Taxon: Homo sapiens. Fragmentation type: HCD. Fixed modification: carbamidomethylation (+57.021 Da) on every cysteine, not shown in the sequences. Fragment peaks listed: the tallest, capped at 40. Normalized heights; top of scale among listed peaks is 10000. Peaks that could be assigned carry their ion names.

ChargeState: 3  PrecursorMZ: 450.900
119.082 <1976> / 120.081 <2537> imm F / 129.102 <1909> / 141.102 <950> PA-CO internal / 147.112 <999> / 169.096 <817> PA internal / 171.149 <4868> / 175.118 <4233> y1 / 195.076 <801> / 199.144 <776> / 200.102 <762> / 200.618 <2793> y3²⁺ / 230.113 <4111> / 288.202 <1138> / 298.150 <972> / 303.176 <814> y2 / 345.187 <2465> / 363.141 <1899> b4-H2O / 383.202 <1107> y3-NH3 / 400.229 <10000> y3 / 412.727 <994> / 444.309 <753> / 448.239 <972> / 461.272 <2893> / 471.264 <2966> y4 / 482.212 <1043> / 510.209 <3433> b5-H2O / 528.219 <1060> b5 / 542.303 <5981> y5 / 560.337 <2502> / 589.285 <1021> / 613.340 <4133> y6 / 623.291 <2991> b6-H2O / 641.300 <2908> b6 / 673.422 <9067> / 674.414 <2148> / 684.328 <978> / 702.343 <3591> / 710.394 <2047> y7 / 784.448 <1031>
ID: (+42.01)-SGGHFIPAAAPQR
ID confidence: almost certain, 99%
PTMs: acetylation on the N-terminus; Share of listed intensity explained: 51%; Backbone bonds with an ion: 8 of 12; Observed mass: 1349.678 Da